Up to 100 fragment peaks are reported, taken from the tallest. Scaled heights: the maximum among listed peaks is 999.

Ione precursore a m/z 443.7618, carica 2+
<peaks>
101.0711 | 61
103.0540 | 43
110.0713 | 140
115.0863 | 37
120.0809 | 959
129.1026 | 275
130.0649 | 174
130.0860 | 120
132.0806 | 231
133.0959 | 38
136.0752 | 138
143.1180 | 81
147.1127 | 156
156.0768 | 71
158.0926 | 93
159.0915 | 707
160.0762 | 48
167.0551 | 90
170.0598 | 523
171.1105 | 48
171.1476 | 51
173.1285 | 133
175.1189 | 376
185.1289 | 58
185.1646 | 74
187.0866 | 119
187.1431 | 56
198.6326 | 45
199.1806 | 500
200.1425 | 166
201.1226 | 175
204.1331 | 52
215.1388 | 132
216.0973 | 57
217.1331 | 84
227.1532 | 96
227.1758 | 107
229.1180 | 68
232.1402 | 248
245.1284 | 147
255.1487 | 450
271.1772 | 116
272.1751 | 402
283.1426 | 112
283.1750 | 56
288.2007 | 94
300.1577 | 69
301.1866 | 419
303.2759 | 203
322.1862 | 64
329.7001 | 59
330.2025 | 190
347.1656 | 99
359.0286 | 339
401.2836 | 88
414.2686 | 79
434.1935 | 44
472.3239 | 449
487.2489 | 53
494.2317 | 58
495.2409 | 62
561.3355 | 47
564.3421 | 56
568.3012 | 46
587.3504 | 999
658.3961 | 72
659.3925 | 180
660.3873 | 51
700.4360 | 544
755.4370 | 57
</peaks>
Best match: WLDAIIR
Confidence in the match: 99%
Close rivals: none in contention
PTMs: none
Elemental formula: C42H67N11O10
Intensity explained: 32%
Bonds covered: 6 of 6
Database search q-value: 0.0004
From protein: Phosphatidylinositol 3,4,5-trisphosphate-dependent Rac exchanger 1 protein (PREX1, Q8TCU6)
Organism: Homo sapiens
Precursor neutral mass: 885.509 Da
Stretches of unproven order: none
Ions assigned: 158.0926 (y1-NH3); 159.0915 (imm. W); 175.1189 (y1); 271.1772 (y2-NH3); 272.1751 (a2); 288.2007 (y2); 300.1577 (int(LDA)); 401.2836 (y3); 472.3239 (y4); 587.3504 (y5); 700.4360 (y6)
Likely interfering peptide: IIPFLPGK (2+), giving 147.1127 (y1); 204.1331 (y2); 227.1758 (b2); 301.1866 (y3); 414.2686 (y4); 561.3355 (y5); 658.3961 (y6)

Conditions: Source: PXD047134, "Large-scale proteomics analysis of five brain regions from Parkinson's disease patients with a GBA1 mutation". The origin of the sample is Homo sapiens. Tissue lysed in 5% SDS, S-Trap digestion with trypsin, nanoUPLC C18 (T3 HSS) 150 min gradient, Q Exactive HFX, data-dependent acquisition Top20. Recorded for this sample: material: brain tissue; clinical group: control. The enzyme used for digestion was trypsin. The fragmentation method was HCD.